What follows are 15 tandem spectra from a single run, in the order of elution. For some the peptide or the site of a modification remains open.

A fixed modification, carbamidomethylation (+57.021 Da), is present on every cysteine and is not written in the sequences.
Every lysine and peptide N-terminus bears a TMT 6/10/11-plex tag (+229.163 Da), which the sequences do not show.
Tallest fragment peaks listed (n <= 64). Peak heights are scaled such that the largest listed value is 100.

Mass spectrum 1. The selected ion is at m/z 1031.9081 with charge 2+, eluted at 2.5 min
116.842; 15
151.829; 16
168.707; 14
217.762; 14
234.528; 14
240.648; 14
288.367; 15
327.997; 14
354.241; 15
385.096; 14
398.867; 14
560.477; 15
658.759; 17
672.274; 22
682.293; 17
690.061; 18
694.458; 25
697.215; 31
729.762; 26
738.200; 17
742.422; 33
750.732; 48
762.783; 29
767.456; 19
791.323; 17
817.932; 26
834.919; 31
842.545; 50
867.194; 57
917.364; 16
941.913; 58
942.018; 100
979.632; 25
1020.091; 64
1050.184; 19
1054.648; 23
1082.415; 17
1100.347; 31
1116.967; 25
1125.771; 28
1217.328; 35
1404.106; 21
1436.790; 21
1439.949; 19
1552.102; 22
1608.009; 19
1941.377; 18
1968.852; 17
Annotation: no assignments
Leading candidate: unidentified
Measured neutral mass: 2061.802 Da

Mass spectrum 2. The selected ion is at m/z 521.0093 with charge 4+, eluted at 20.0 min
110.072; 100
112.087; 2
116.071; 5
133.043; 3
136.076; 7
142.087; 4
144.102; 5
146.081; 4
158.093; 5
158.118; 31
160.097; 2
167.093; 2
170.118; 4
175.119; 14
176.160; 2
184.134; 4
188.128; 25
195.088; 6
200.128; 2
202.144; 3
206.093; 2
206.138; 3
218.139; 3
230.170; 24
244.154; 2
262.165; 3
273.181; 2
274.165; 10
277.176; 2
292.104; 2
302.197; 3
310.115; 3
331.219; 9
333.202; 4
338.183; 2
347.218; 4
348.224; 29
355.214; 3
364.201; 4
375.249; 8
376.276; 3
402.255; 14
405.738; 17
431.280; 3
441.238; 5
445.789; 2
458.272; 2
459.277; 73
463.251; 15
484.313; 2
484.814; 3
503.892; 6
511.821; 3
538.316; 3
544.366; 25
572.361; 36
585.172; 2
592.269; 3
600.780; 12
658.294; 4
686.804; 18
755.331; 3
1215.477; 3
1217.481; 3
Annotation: y1 +R = 175.119, y2 +Y = 338.183, y3^2+ +K = 348.224, y4^2+ +D = 405.738, y5^2+ +D = 463.251, y7^2+ +CD = 600.780, y8^2+ +D = 658.294, y9^2+ +G = 686.804, y10^2+ +H = 755.331, y10^3+ = 503.892, b1 +T = 331.219, b2 +A = 402.255, b3 +G = 459.277, b4 +I = 572.361, b5^2+ +H = 355.214, b7^2+ +GD = 441.238, y1-NH3 = 158.093, y7-NH3^2+ = 592.269, a3 = 431.280, a4 = 544.366, int HG-CO = 167.093, int HG = 195.088, int HGD = 310.115, immonium H = 110.072, immonium R-NH3 = 112.087, immonium C(cam) = 133.043, immonium Y = 136.076, cleaved tag = 230.170
Leading candidate: TAGIHGDCDDDKYR (confidence 99%)
Molecular formula: C81[13C]8H139N23[15N]2O30S
Calculated monoisotopic mass: 2080.0049 Da
Error: +1.5 ppm
Measured neutral mass: 2080.008 Da
Residues the ladder does not order: C8-D9

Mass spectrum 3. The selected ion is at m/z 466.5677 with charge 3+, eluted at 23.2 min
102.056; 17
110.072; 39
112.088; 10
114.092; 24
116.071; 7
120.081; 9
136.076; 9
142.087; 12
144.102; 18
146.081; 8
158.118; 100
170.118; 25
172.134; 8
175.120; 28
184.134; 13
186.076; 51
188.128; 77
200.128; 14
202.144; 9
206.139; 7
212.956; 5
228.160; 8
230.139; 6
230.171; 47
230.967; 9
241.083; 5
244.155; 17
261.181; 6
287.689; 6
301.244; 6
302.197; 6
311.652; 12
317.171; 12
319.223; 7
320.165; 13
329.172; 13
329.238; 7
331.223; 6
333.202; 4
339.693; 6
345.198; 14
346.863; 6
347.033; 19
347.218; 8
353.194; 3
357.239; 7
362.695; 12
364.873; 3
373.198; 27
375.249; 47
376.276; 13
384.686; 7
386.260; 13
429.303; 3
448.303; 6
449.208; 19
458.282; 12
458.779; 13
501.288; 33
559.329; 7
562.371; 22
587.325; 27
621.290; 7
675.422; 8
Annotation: no assignments
Leading candidate: no reliable match
Measured neutral mass: 1396.681 Da

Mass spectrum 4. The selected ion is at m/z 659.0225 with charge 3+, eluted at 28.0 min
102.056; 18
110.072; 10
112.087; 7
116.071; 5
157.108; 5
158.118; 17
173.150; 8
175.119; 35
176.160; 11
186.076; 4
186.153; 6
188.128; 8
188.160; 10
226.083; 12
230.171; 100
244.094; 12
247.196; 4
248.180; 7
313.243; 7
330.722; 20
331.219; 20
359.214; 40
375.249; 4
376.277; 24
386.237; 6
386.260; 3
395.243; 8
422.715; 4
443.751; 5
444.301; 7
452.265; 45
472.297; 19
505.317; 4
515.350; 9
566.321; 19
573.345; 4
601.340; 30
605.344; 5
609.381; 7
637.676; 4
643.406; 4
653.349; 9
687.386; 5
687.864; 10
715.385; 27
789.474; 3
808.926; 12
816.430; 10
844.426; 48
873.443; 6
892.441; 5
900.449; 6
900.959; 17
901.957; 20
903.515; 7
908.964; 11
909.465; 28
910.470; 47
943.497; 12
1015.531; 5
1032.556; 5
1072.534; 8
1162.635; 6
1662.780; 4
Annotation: y1 +R = 175.119, y3^2+ +QK = 330.722, y4 +E = 789.474, y4^2+ = 395.243, y5 +N = 903.515, y5^2+ = 452.265, y6 +E = 1032.556, y7^2+ +V = 566.321, y9^2+ +NE = 687.864, y11^2+ +LE = 808.926, b1 +E = 359.214, b2 +L = 472.297, b3 +E = 601.340, b4 +N = 715.385, b5 +E = 844.426, b6 +V = 943.497, b7 +E = 1072.534, y1-H2O = 157.108, y2-NH3 = 515.350, y3-NH3 = 643.406, y4-H2O^2+ = 386.237, y5-NH3^2+ = 443.751, y6-NH3 = 1015.531, a1 = 331.219, a2 = 444.301, a3 = 573.345, a4 = 687.386, a5 = 816.430, precursor-NH3^3+ = 653.349, int EN-H2O = 226.083, int EN = 244.094, immonium E = 102.056, immonium R-NH3 = 112.087, cleaved tag = 230.171
Leading candidate: ELENEVENEQKR (confidence 99%)
Molecular formula: C77[13C]8H141N21[15N]2O30
Calculated monoisotopic mass: 1974.0424 Da
Error: +1.7 ppm
Measured neutral mass: 1974.046 Da
Residues the ladder does not order: Q10-K11

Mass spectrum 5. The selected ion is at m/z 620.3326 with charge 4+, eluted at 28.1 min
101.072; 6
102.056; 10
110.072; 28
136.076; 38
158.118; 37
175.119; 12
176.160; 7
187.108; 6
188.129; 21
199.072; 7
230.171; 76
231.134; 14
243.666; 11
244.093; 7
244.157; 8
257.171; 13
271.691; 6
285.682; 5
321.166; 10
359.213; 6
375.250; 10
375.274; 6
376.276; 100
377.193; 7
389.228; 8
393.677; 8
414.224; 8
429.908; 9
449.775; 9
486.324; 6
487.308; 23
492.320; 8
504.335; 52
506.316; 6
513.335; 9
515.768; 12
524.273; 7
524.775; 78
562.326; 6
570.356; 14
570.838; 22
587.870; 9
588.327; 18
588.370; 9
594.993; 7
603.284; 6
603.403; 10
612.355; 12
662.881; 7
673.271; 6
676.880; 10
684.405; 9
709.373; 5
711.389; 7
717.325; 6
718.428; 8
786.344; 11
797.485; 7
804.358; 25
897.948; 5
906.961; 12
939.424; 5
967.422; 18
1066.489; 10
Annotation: y1 +K = 376.276, y2 +Q = 504.335, y3 +V = 603.403, y4 +D = 718.428, b2^2+ +RR = 271.691, b6^2+ = 449.775, b7^2+ +I = 506.316, b8^2+ +E = 570.838, b9^3+ +M[Oxidation] = 429.908, y2-H2O = 486.324, y2-NH3 = 487.308, y2-NH3^2+ = 244.157, b8-NH3^2+ = 562.326, int GDA = 244.093, immonium Q = 101.072, immonium E = 102.056, cleaved tag = 230.171
Leading candidate: RRGDALIEM[Oxidation]ESEQDVQK (confidence 99%)
Molecular formula: C97[13C]8H178N28[15N]2O36S
Calculated monoisotopic mass: 2477.2950 Da
Error: +2.5 ppm
Measured neutral mass: 2477.301 Da
Residues the ladder does not order: R1-R2, G3-L6, E10-Q13

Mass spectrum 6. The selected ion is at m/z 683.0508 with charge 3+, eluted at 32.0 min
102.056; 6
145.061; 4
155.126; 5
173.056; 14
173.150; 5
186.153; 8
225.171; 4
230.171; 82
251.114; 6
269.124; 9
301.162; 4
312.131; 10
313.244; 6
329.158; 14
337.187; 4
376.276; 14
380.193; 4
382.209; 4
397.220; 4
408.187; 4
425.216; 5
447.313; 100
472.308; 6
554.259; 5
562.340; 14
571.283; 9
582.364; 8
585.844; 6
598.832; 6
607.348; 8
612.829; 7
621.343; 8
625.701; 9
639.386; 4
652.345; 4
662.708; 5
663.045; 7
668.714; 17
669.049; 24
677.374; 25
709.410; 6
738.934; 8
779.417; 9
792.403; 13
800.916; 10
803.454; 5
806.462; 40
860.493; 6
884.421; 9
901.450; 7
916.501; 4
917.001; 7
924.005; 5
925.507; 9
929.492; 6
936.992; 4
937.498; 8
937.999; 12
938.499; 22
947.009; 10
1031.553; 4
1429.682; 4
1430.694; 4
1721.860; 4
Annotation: no assignments
Leading candidate: none found
Measured neutral mass: 2046.131 Da

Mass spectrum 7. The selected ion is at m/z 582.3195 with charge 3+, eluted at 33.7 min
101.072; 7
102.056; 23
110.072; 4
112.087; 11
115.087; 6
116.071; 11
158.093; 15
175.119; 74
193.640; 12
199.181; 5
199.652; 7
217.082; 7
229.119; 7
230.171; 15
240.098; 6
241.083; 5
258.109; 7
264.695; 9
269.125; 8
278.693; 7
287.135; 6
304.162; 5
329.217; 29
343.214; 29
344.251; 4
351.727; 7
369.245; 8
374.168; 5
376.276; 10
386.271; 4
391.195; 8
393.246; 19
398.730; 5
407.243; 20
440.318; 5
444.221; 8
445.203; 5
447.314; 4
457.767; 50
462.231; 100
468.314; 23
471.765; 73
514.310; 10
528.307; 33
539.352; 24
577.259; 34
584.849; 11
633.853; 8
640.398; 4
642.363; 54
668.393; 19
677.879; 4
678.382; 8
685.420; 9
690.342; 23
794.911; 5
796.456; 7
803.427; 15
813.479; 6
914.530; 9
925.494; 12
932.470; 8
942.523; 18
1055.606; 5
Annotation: y1 +R = 175.119, y2 +E = 304.162, y3 +S = 391.195, y4 +A = 462.231, y5 +D = 577.259, y6 +L = 690.342, y7 +L = 803.427, y8 +E = 932.470, b1 +R = 386.271, b1^2+ = 193.640, b3^2+ +VA = 278.693, b4 +E = 685.420, b4^2+ = 343.214, b5 +Q = 813.479, b5^2+ = 407.243, b6 +E = 942.523, b6^2+ = 471.765, b7 +L = 1055.606, b7^2+ = 528.307, b8^2+ +L = 584.849, b9^2+ +D = 642.363, b10^2+ +A = 677.879, y1-NH3 = 158.093, y2-NH3 = 287.135, y3-NH3 = 374.168, y4-H2O = 444.221, y4-NH3 = 445.203, b2-NH3 = 468.314, b3-NH3 = 539.352, b4-NH3 = 668.393, b5-NH3 = 796.456, b5-NH3^2+ = 398.730, b6-NH3 = 925.494, b9-NH3^2+ = 633.853, a6 = 914.530, int SE = 217.082, int LD = 229.119, int EQ-H2O = 240.098, int EQ = 258.109, immonium Q = 101.072, immonium E = 102.056, immonium R-NH3 = 112.087, cleaved tag = 230.171
Leading candidate: RVAEQELLDASER (confidence 99%)
Molecular formula: C70[13C]4H126N21[15N]O26
Calculated monoisotopic mass: 1743.9318 Da
Error: +2.8 ppm
Measured neutral mass: 1743.937 Da
Residues the ladder does not order: V2-A3

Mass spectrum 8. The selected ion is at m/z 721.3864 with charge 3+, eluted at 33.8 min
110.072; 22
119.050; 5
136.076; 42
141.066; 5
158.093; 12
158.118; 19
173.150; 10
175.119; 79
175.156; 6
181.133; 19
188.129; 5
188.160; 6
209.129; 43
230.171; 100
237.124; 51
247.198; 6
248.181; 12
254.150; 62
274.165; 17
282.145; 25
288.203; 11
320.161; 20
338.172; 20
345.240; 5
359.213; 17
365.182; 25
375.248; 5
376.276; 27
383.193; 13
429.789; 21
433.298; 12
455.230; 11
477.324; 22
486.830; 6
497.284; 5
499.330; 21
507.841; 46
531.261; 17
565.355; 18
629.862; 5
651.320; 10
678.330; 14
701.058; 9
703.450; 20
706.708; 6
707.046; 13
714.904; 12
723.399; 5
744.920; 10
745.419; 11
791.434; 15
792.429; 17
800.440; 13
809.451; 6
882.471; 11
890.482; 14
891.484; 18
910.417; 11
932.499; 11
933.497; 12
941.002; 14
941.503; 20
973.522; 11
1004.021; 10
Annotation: no assignments
Leading candidate: unassigned
Measured neutral mass: 2161.137 Da

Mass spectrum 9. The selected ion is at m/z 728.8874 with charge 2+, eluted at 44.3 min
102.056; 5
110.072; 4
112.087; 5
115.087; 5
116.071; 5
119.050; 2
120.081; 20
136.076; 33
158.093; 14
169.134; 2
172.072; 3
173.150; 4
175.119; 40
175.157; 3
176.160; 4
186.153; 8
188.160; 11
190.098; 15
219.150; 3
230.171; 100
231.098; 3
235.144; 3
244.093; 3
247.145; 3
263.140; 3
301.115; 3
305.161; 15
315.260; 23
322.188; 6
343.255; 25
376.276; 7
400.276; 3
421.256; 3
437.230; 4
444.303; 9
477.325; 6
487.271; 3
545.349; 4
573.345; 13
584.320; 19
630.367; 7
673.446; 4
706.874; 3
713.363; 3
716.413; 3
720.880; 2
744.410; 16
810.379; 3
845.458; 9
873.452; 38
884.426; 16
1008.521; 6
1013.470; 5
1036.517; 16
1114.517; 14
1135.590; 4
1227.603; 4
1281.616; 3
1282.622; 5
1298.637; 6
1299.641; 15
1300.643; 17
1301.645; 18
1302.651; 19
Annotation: y1 +R = 175.119, y2 +F = 322.188, y3 +V = 421.256, y4 +Y = 584.320, y5 +E = 713.363, y7 +GN = 884.426, y8 +E = 1013.470, y9 +T = 1114.517, b1 +L = 343.255, b2 +T = 444.303, b3 +E = 573.345, b4 +G = 630.367, b5 +N = 744.410, b6 +E = 873.452, b7 +Y = 1036.517, b8 +V = 1135.590, y1-NH3 = 158.093, y2-NH3 = 305.161, y6-NH3 = 810.379, a1 = 315.260, a3 = 545.349, a5 = 716.413, a6 = 845.458, a7 = 1008.521, int GN = 172.072, int VF-CO = 219.150, int TE = 231.098, int YV-CO = 235.144, int NE = 244.093, int VF = 247.145, int YV = 263.140, int EGN = 301.115, immonium E = 102.056, immonium R-NH3 = 112.087, immonium F = 120.081, immonium Y = 136.076, cleaved tag = 230.171
Leading candidate: LTEGNEYVFR (confidence 99%)
Molecular formula: C63[13C]4H102N15[15N]O20
Calculated monoisotopic mass: 1455.7561 Da
Error: +2.9 ppm
Measured neutral mass: 1455.760 Da
Residues the ladder does not order: none

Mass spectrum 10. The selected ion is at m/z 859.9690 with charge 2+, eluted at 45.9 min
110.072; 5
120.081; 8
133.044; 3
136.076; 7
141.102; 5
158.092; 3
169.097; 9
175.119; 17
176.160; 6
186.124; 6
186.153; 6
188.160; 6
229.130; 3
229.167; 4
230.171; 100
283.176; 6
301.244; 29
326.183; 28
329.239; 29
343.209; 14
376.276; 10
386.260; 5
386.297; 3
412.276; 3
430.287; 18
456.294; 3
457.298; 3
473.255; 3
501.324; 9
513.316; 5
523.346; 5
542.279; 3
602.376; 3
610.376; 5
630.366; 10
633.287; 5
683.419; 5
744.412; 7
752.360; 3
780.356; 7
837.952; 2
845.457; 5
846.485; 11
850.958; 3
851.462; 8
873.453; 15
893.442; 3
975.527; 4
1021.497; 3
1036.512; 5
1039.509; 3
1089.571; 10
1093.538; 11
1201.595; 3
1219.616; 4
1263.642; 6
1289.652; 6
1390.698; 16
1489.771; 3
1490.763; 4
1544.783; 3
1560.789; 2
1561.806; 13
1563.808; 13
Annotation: y1 +R = 175.119, y3 +PA = 343.209, y4 +L = 456.294, y5 +G = 513.316, y7 +GI = 683.419, y8 +Y = 846.485, y9 +E = 975.527, y10 +N = 1089.571, y12 +AE = 1289.652, y13 +T = 1390.698, b1 +V = 329.239, b2 +T = 430.287, b3 +A = 501.324, b4 +E = 630.366, b5 +N = 744.412, b6 +E = 873.453, b7 +Y = 1036.512, b8 +G = 1093.538, b10 +IG = 1263.642, y1-NH3 = 158.092, y2-NH3 = 229.130, y3-NH3 = 326.183, y11-NH3 = 1201.595, b2-H2O = 412.276, a1 = 301.244, a4 = 602.376, a6 = 845.457, precursor-H2O^2+ = 850.958, precursor-NH3^2+ = 851.462, int PA-CO = 141.102, int PA = 169.097, immonium Y = 136.076, cleaved tag = 230.171
Leading candidate: VTAENEYGIGLPAR (confidence 99%)
Molecular formula: C73[13C]4H124N19[15N]O24
Calculated monoisotopic mass: 1717.9202 Da
Error: +1.9 ppm
Measured neutral mass: 1717.923 Da
Residues the ladder does not order: P12-A13

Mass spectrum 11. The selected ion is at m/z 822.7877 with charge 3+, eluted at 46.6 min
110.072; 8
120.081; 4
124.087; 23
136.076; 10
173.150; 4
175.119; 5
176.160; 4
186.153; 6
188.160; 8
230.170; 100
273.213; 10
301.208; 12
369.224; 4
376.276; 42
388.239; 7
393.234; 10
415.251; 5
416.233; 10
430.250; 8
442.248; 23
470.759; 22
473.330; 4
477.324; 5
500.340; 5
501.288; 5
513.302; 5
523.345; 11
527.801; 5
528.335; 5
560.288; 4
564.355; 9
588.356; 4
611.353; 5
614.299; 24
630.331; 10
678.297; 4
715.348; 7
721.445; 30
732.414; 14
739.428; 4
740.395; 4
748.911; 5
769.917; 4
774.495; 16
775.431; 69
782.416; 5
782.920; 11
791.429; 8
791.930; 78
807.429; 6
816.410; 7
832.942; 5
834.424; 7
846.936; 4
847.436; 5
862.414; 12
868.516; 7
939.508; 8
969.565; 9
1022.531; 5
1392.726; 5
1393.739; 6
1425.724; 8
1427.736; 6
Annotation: y1 +K = 376.276, y2 +T = 477.324, y3 +S = 564.355, y5 +PL = 774.495, b1 +A = 301.208, b2 +E = 430.250, b3 +A = 501.288, b4 +E = 630.331, b5 +W = 816.410, b9^2+ = 782.416, b10^2+ +E = 846.936, a1 = 273.213, immonium F = 120.081, cleaved tag = 230.170, b10^2+ 13C = 847.436
Leading candidate: AEAEWFKENEPLSTK (confidence 99%)
Molecular formula: C104[13C]12H179N22[15N]3O33
Calculated monoisotopic mass: 2465.3411 Da
Error: +0.1 ppm
Measured neutral mass: 2465.341 Da
Residues the ladder does not order: F6-N9, P11-L12

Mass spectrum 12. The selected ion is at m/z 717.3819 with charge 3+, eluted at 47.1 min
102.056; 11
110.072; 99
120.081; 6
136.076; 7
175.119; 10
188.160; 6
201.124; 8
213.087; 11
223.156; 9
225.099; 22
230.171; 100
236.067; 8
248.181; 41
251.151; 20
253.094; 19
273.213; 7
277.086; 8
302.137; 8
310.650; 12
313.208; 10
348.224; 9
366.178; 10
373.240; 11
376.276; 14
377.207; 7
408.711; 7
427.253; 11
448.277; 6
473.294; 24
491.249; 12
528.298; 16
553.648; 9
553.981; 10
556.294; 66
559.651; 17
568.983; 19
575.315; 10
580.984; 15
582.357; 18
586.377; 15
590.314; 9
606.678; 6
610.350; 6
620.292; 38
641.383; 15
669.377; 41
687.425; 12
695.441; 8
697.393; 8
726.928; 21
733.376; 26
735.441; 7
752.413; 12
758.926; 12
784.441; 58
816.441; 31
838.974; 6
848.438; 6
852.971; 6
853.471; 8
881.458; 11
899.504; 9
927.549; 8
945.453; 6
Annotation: y6 = 927.549, b1 +M[Oxidation] = 377.207, b2 +N = 491.249, b3 +E = 620.292, b4 +I = 733.376, b10^2+ = 848.438, b2-CH4SO = 427.253, b3-CH4SO = 556.294, b4-CH4SO = 669.377, b6-CH4SO = 945.453, immonium E = 102.056, immonium H = 110.072, cleaved tag = 230.171
Leading candidate: M[Oxidation]NEIM[Oxidation]ETLKDHLSV (confidence 90%)
Molecular formula: C86[13C]8H158N20[15N]2O30S2
Calculated monoisotopic mass: 2149.1165 Da
Error: +3.4 ppm
Measured neutral mass: 2149.124 Da
Residues the ladder does not order: M5-L8, K9-D10, H11-V14

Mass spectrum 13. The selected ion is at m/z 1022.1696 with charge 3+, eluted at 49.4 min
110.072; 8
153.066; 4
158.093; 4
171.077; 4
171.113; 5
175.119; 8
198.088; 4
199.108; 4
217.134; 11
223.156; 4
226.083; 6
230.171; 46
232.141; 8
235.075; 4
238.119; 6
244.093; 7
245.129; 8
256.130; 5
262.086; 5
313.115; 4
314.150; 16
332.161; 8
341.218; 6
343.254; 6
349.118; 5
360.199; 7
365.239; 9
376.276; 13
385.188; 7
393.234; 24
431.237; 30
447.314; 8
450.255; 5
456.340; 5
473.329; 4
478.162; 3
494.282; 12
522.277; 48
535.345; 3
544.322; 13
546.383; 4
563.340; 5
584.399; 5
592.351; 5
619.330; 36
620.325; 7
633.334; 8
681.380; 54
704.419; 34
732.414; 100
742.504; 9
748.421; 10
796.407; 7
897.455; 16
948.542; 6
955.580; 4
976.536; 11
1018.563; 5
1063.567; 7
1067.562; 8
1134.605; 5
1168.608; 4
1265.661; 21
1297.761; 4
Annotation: y1 +R = 175.119, y2 +G = 232.141, y3 +Q = 360.199, y4 +A = 431.237, y5 +I = 544.322, y6 +H = 681.380, y7 +D = 796.407, y8 +T = 897.455, y10 +GI = 1067.562, y11 +T = 1168.608, y12 +P = 1265.661, y12^2+ = 633.334, b1 +Y = 393.234, b2 +E = 522.277, b3 +P = 619.330, b4 +I = 732.414, b6 +PF = 976.536, b7 +S = 1063.567, b8 +A = 1134.605, y1-NH3 = 158.093, a1 = 365.239, a2 = 494.282, a4 = 704.419, a6 = 948.542, int GI = 171.113, int TP = 199.108, int PF-CO = 217.134, int NE-H2O = 226.083, int SM[Oxidation] = 235.075, int PTG-H2O = 238.119, int NE = 244.093, int PF = 245.129, int PTG = 256.130, int M[Oxidation]N = 262.086, int PFS-H2O = 314.150, int PFS = 332.161, int SM[Oxidation]N = 349.118, int SM[Oxidation]NE = 478.162, immonium H = 110.072, cleaved tag = 230.171
Leading candidate: YEPIPFSASM[Oxidation]NESTPTGITDHIAQGR (confidence 99%)
Molecular formula: C130[13C]4H207N34[15N]O45S
Calculated monoisotopic mass: 3063.4811 Da
Error: +1.9 ppm
Measured neutral mass: 3063.487 Da
Residues the ladder does not order: P5-F6, S9-T14, G17-I18

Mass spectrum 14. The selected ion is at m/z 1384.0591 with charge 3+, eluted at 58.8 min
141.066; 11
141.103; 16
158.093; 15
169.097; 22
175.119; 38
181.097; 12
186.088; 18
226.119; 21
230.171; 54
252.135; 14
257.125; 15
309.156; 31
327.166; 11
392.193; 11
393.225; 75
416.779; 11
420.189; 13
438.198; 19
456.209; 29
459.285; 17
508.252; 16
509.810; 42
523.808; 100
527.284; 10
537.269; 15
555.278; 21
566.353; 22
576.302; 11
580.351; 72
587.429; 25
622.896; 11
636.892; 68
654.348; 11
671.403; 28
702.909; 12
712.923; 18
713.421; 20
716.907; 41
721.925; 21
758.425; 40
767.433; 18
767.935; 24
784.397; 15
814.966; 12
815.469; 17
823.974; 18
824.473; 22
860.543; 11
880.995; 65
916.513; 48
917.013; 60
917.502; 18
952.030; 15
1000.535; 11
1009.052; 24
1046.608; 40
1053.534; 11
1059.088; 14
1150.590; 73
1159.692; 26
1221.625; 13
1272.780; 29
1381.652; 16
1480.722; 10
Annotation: y1 +R = 175.119, y3 +FA = 393.225, y4 +D = 508.252, y6 +YI = 784.397, y9 +PTA = 1053.534, y10 +P = 1150.590, y11 +A = 1221.625, y12 +C = 1381.652, y13 +V = 1480.722, b1 +K = 587.429, b3 +CL = 860.543, b4^2+ +G = 459.285, b5 +E = 1046.608, b5^2+ = 523.808, b6 +L = 1159.692, b6^2+ = 580.351, b7 +I = 1272.780, b7^2+ = 636.892, b8^2+ +C = 716.907, b9^2+ +T = 767.433, b10^2+ +L = 823.974, b11^2+ +N = 880.995, b12^2+ +A = 916.513, b13^2+ +A = 952.030, b14^2+ +N = 1009.052, y1-NH3 = 158.093, b9-H2O^2+ = 758.425, b10-H2O^2+ = 814.966, b14-NH3^2+ = 1000.535, int PA-CO = 141.103, int PA = 169.097, int NA = 186.088, int PAG = 226.119, int NAA = 257.125, int PAGT = 327.166, int PAGTE = 456.209, int PAGTEV = 555.278, cleaved tag = 230.171, b9^2+ 13C = 767.935, b10-H2O^2+ 13C = 815.469, b10^2+ 13C = 824.473, b12^2+ 13C = 917.013
Leading candidate: KCLGELICTLNAANVPAGTEVVCAPPTAYIDFAR (confidence 99%)
Molecular formula: C177[13C]8H299N45[15N]2O54S3
Calculated monoisotopic mass: 4149.1467 Da
Error: +2.1 ppm
Measured neutral mass: 4149.155 Da
Residues the ladder does not order: C2-L3, V15-V21, P26-A28, Y29-I30, F32-A33

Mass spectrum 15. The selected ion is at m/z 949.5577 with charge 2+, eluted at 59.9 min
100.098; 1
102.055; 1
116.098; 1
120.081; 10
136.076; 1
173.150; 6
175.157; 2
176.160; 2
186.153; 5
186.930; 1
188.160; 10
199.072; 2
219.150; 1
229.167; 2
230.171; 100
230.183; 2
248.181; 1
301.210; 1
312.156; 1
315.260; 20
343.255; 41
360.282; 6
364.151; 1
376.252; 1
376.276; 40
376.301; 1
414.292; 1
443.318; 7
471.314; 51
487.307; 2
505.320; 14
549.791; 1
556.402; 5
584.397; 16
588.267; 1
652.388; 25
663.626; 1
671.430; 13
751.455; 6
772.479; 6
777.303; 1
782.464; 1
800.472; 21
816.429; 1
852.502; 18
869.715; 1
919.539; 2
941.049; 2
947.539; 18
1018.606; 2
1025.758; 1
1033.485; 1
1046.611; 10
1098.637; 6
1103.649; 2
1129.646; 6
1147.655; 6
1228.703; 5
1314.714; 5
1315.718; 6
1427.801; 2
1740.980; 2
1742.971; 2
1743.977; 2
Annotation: y1 +K = 376.276, y2 +E = 505.320, y3 +F = 652.388, y4 +V = 751.455, y5 +T = 852.502, y7 +FV = 1098.637, y9 +SE = 1314.714, y10 +L = 1427.801, b1 +L = 343.255, b2 +Q = 471.314, b3 +L = 584.397, b4 +S = 671.430, b5 +E = 800.472, b6 +F = 947.539, b7 +V = 1046.611, b8 +T = 1147.655, y2-H2O = 487.307, b5-H2O = 782.464, b8-H2O = 1129.646, a1 = 315.260, a2 = 443.318, a3 = 556.402, a5 = 772.479, precursor-NH3^2+ = 941.049, int SEF = 364.151, immonium E = 102.055, immonium F = 120.081, cleaved tag = 230.171, y9 13C = 1315.718
Leading candidate: LQLSEFVTVFEK (confidence 99%)
Molecular formula: C84[13C]8H146N16[15N]2O24
Calculated monoisotopic mass: 1897.0966 Da
Error: +2.2 ppm
Measured neutral mass: 1897.101 Da
Residues the ladder does not order: none

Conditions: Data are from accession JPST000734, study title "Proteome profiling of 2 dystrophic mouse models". Source species: Mus musculus. Conditions of this sample: strain: C57BL/6 background; material: tibialis anterior muscle; health: mixed: healthy and Duchenne muscular dystrophy models; time: 16 weeks of age; multiplexed genotypes: wild type, mdx, mdx52 (3 mice each); fraction: IEF fraction 57. The proteins were cleaved with trypsin. Instrument: Q Exactive; fragmentation: HCD.